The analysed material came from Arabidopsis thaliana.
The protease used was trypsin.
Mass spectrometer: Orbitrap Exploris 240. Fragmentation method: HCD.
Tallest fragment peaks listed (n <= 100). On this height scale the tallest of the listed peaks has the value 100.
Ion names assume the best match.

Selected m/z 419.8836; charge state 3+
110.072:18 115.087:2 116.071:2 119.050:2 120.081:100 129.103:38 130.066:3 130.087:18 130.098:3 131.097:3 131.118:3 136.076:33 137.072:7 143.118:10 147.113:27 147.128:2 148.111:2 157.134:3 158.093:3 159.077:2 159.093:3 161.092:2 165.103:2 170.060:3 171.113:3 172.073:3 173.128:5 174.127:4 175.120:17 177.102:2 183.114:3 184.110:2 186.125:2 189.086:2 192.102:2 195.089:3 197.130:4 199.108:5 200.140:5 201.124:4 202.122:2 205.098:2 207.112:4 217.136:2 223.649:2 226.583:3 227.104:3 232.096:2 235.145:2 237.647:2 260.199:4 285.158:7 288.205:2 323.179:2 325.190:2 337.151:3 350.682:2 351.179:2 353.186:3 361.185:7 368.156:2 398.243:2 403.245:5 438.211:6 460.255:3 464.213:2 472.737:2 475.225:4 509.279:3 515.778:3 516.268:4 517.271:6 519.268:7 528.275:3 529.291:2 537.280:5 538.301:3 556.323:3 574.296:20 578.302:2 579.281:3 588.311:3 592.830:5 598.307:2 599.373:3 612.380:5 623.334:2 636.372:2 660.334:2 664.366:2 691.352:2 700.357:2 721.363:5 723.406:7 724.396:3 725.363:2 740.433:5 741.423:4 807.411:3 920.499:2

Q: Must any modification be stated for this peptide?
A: Nope.

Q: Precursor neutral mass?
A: Multiplying (m/z − 1.00728) by 3 gives a neutral mass of 1256.629 Da.

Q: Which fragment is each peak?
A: y1 +R at 175.120, y3 +GE at 361.185, y4 +V at 460.255, y5 +G at 517.271, y6 +G at 574.296, y7 +F at 721.363, b2 +HG at 195.089, b4 +GV at 351.179, b5 +S at 438.211, b6 +V at 537.280, y1-NH3 at 158.093, b6-H2O at 519.268, imm. H at 110.072, imm. F at 120.081

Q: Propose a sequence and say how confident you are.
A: HGGVSVFGGVGER
Conf.: 0.99

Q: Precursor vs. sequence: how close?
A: The theoretical value, m/z 419.8827, yields a relative error of +2.2 ppm.

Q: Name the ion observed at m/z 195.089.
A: The peak at m/z 195.089 is the ion b2, which here means the first 2 residues (HG), charge 1+.